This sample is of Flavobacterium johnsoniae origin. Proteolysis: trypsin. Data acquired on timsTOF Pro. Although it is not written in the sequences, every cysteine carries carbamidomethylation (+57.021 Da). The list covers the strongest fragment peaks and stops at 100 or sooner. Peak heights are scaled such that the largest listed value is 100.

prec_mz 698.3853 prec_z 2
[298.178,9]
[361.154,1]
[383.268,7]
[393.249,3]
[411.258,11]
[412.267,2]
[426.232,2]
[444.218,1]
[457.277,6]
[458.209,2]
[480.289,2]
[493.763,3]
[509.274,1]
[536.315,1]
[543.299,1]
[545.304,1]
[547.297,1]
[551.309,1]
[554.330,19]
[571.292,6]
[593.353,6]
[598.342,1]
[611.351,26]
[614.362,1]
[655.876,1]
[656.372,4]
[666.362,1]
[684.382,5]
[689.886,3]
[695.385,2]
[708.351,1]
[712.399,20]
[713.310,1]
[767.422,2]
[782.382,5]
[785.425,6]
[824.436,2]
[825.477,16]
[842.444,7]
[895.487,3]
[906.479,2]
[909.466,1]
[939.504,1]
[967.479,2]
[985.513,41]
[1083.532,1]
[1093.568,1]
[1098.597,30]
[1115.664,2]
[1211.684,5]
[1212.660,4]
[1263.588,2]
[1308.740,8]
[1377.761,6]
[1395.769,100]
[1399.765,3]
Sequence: SPIICLTGPPGVGK (prob. 0.99)
Modified residues: only the fixed ones | Elemental formula: C62H106N16O18S | Theoretical neutral mass: 1394.7592 Da | Matched intensity: 82% | Bond coverage: 10 of 13 | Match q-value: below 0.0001 | Observed mass: 1394.756 Da | Residues whose order the peaks leave open: P10-G11, V12-K14
Matched peaks:
457.277 → y5
554.330 → y6
611.351 → y7
712.399 → y8
825.477 → y9
985.513 → y10
1098.597 → y11
1211.684 → y12
1308.740 → y13
298.178 → b3
411.258 → b4
571.292 → b5
684.382 → b6
785.425 → b7
842.444 → b8
939.504 → b9
1093.568 → b11
393.249 → b4-H2O
666.362 → b6-H2O
824.436 → b8-H2O
383.268 → a4
543.299 → a5
1395.769 → p